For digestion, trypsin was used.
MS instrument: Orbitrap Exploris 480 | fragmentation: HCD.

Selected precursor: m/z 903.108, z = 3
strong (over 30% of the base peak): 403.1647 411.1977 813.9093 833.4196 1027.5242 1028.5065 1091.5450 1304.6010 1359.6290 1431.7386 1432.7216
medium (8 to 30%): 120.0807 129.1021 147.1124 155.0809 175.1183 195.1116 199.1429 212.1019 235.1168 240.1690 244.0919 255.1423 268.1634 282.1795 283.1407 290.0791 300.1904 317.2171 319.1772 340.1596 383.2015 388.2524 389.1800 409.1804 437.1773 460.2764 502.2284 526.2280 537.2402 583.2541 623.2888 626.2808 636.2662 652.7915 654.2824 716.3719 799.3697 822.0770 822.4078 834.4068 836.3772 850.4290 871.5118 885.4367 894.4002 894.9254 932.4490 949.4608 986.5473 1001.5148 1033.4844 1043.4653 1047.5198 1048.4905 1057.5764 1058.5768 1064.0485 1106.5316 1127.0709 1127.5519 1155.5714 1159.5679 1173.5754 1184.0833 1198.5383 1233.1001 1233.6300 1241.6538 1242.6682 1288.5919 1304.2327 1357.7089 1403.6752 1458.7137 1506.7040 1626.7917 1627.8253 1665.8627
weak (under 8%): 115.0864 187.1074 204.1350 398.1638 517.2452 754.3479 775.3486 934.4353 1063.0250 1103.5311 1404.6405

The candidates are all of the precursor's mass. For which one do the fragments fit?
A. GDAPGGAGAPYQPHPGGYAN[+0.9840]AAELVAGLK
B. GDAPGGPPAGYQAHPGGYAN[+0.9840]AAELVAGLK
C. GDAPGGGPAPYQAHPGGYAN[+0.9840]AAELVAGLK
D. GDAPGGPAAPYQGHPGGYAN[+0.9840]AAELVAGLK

Candidate A.

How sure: confident
Peak assignments:
| m/z | ion |
|---|---|
| 147.11 | y1 |
| 317.22 | y3 |
| 388.25 | y4 |
| 871.51 | y9 |
| 986.55 | y10 |
| 1057.58 | y11 |
| 1431.74 | y15 |
| 716.37 | y15 2+ |
| 1665.86 | y17 |
| 833.42 | y17 2+ |
| 1027.52 | y20 2+ |
| 1063.03 | y21 2+ |
| 1091.55 | y22 2+ |
| 1127.07 | y23 2+ |
| 1155.57 | y24 2+ |
| 1184.08 | y25 2+ |
| 822.08 | y26 3+ |
| 244.09 | b3 |
| 398.16 | b5 |
| 526.23 | b7 |
| 583.25 | b8 |
| 654.28 | b9 |
| 129.10 | y1-H2O |
| 300.19 | y3-NH3 |
| 437.18 | b6-H2O |
| 636.27 | b9-H2O |
| 212.10 | PGG internal |
| 283.14 | APGG internal |
| 340.16 | PGGAG internal |
| 389.18 | PYQ internal |
| 411.20 | PGGAGA internal |
| 623.29 | PYQPH internal |
| 822.41 | y26 3+ 13C |
| 1058.58 | y11 13C |